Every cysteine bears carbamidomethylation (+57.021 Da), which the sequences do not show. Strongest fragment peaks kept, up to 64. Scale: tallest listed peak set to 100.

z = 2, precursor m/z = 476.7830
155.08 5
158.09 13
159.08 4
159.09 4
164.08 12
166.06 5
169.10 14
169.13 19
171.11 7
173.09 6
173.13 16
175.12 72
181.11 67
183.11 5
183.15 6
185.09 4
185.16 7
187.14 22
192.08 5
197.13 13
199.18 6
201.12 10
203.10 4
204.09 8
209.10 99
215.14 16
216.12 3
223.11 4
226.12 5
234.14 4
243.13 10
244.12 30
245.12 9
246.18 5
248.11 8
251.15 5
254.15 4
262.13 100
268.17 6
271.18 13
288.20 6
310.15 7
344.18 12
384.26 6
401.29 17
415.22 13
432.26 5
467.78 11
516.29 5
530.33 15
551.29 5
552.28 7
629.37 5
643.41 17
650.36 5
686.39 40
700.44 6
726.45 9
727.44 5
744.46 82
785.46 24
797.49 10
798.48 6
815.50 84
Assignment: HATLELLR, probability 75%
Ion assignments:
175.12 y1
288.20 y2
401.29 y3
530.33 y4
643.41 y5
744.46 y6
815.50 y7
209.10 b2
310.15 b3
552.28 b5
158.09 y1-NH3
271.18 y2-NH3
384.26 y3-NH3
726.45 y6-H2O
797.49 y7-H2O
181.11 a2
467.78 precursor-H2O²⁺
155.08 AT-H2O internal
173.09 AT internal
187.14 TL-CO internal
197.13 TL-H2O internal
215.14 TL internal
243.13 LE internal
415.22 ATLE internal

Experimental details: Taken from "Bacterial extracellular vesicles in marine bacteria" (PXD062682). Experimental condition: organism: marine metagenome; setting: surface seawater, about 6 m depth, South Pacific Ocean. Digestion protease: trypsin. Instrument and fragmentation method: Q Exactive HF, HCD.